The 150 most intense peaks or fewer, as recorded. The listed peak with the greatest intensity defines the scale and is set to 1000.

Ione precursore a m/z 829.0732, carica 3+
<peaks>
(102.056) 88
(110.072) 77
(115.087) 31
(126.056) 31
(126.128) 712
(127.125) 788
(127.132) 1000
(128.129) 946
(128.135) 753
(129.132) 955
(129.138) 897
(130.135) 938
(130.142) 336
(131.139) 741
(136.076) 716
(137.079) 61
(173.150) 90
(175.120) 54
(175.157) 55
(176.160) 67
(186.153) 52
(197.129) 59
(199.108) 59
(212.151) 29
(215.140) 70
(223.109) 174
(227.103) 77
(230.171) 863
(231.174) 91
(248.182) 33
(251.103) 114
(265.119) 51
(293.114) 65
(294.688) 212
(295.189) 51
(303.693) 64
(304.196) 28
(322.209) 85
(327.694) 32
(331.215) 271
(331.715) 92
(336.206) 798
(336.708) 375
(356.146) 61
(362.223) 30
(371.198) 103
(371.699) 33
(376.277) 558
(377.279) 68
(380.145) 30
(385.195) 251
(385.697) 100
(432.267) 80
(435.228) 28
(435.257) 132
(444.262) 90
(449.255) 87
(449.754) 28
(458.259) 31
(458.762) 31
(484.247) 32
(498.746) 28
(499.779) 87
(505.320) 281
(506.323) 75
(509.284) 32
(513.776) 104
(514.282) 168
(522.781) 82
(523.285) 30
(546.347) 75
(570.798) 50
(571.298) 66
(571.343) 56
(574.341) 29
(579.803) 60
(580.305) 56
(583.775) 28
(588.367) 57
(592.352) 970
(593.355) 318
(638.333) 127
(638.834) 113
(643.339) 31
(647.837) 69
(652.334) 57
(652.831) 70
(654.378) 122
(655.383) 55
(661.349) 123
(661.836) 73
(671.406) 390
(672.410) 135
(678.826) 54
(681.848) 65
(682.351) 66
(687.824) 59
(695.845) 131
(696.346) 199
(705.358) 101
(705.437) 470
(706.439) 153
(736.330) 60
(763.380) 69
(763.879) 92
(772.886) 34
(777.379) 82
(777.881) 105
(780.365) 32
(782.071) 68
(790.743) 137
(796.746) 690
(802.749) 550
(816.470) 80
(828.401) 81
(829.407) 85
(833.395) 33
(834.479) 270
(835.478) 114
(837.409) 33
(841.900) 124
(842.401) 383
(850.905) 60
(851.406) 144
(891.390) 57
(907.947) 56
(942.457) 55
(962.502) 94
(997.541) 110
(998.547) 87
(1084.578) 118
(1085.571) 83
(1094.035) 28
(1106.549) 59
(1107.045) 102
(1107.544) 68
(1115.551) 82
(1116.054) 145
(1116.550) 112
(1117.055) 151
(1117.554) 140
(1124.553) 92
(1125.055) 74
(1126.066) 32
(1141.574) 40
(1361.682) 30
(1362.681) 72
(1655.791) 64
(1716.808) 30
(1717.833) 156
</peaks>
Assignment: (tmt)-TTRT(ph)PEEGGYSYEISEK(tmt)
Estimated probability: 0.99
Mods: a TMT 6/10/11-plex tag on the N-terminus, phosphorylation on T4 and a TMT 6/10/11-plex tag on K17
Error: +6.1 ppm
Backbone bonds with an ion: 13 of 16
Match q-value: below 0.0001
Source protein: Microtubule-associated protein 1B (Map1b, P14873)
Species: Mus musculus
Stretches of unproven order: P5-E7, G9-Y10
Peak annotations: y1 = 376.277, y2 = 505.320, y3 = 592.352, y4 = 705.437, y5 = 834.479, y6 = 997.541, y7 = 1084.578, y9++ = 652.831, y10 = 1361.682, y13 = 1716.808, b1 = 331.215, b2 = 432.267, b3 = 588.367, b3++ = 294.688, b4++ = 385.195, y3-H2O = 574.341, y5-H2O = 816.470, b3-NH3 = 571.343, b4-H3PO4 = 671.406, b4-H3PO4++ = 336.206, b6-H3PO4++ = 449.255, b7-H3PO4++ = 513.776, b9-H3PO4++ = 570.798, b10-H3PO4++ = 652.334, b11-H3PO4++ = 695.845, b12-H3PO4++ = 777.379, b13-H3PO4++ = 841.900, int. PE-CO = 199.108, int. YS-CO = 223.109, int. PE = 227.103, int. YS = 251.103, int. YE-CO = 265.119, int. YE = 293.114, int. PEE = 356.146, int. SYE = 380.145, imm. E = 102.056, imm. Y = 136.076, tag ion = 230.171, reporter = 126.128, reporter = 127.125, reporter = 127.132, reporter = 128.129, reporter = 128.135, reporter = 129.132, reporter = 129.138, reporter = 130.135, reporter = 130.142, reporter = 131.139, imm. Y M+1 = 137.079, tag ion M+1 = 231.174, b3++ M+1 = 295.189, b4-H3PO4++ M+1 = 336.708, y1 M+1 = 377.279, b4++ M+1 = 385.697, b6-H3PO4++ M+1 = 449.754, y2 M+1 = 506.323, b9-H3PO4++ M+1 = 571.298, y3 M+1 = 593.355, b4-H3PO4 M+1 = 672.410, b11-H3PO4++ M+1 = 696.346, y4 M+1 = 706.439, b12-H3PO4++ M+1 = 777.881, y5 M+1 = 835.478, y6 M+1 = 998.547

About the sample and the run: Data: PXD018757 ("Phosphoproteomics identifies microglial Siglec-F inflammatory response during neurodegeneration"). Material from Mus musculus was analysed. Sample conditions: method: TMT labelled, phosphopeptide enrichment, LC-MS/MS. The digesting enzyme was trypsin. Fragmentation = HCD.